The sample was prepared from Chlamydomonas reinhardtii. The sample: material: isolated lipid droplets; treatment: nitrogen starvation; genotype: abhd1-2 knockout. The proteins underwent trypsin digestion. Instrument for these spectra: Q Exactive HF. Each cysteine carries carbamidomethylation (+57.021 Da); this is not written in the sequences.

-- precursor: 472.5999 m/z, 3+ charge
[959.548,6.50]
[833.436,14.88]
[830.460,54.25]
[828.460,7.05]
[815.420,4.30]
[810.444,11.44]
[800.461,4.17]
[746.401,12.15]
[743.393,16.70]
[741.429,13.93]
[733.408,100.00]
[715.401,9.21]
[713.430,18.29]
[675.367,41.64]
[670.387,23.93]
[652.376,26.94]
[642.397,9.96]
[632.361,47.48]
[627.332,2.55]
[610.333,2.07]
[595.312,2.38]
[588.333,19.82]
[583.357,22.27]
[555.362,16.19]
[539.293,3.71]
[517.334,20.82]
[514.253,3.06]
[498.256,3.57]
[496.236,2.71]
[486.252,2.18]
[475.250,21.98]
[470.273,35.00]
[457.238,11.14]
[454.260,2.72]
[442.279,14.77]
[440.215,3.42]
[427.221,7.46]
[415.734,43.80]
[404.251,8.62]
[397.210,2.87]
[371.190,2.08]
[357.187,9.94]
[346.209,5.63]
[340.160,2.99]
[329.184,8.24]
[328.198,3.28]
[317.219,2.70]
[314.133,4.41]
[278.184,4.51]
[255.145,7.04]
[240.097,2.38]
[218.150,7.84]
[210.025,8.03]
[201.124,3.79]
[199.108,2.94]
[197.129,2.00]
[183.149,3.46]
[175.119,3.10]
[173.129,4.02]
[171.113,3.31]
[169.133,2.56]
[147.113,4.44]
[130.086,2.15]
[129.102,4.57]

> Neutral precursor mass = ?
Take the m/z, subtract 1.00728, multiply what remains by 3, and you get 1414.778 Da.

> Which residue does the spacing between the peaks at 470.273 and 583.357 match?
Peak-to-peak difference 113.084; matches leucine or isoleucine (L/I), residue mass 113.084.

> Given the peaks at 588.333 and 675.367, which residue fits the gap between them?
A difference of 87.034 is observed; it matches serine (S), residue mass 87.032.

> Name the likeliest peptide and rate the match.
ARELLSASLEQAK
Conf.: 0.99

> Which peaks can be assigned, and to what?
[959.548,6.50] n/a
[833.436,14.88] y8
[830.460,54.25] n/a
[828.460,7.05] b8
[815.420,4.30] y8-H2O
[810.444,11.44] b8-H2O
[800.461,4.17] a8
[746.401,12.15] y7
[743.393,16.70] n/a
[741.429,13.93] b7
[733.408,100.00] n/a
[715.401,9.21] n/a
[713.430,18.29] a7
[675.367,41.64] y6
[670.387,23.93] b6
[652.376,26.94] b6-H2O
[642.397,9.96] a6
[632.361,47.48] n/a
[627.332,2.55] n/a
[610.333,2.07] n/a
[595.312,2.38] n/a
[588.333,19.82] y5
[583.357,22.27] b5
[555.362,16.19] a5
[539.293,3.71] n/a
[517.334,20.82] n/a
[514.253,3.06] n/a
[498.256,3.57] n/a
[496.236,2.71] n/a
[486.252,2.18] n/a
[475.250,21.98] y4
[470.273,35.00] b4
[457.238,11.14] y4-H2O
[454.260,2.72] n/a
[442.279,14.77] a4
[440.215,3.42] n/a
[427.221,7.46] n/a
[415.734,43.80] n/a
[404.251,8.62] n/a
[397.210,2.87] n/a
[371.190,2.08] internal-LEQ
[357.187,9.94] b3
[346.209,5.63] y3
[340.160,2.99] b3-NH3
[329.184,8.24] y3-NH3
[328.198,3.28] y3-H2O
[317.219,2.70] n/a
[314.133,4.41] n/a
[278.184,4.51] n/a
[255.145,7.04] n/a
[240.097,2.38] n/a
[218.150,7.84] y2
[210.025,8.03] n/a
[201.124,3.79] y2-NH3
[199.108,2.94] n/a
[197.129,2.00] n/a
[183.149,3.46] n/a
[175.119,3.10] n/a
[173.129,4.02] n/a
[171.113,3.31] n/a
[169.133,2.56] n/a
[147.113,4.44] y1
[130.086,2.15] y1-NH3
[129.102,4.57] y1-H2O

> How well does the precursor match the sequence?
Theoretical m/z 472.5999; mass error -0.1 ppm.

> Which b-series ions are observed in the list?
b3, b4, b5, b6, b7 and b8.

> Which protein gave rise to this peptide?
Uncharacterized protein (CHLRE_09g405500v5, A0A2K3DF70), residues 137 to 149.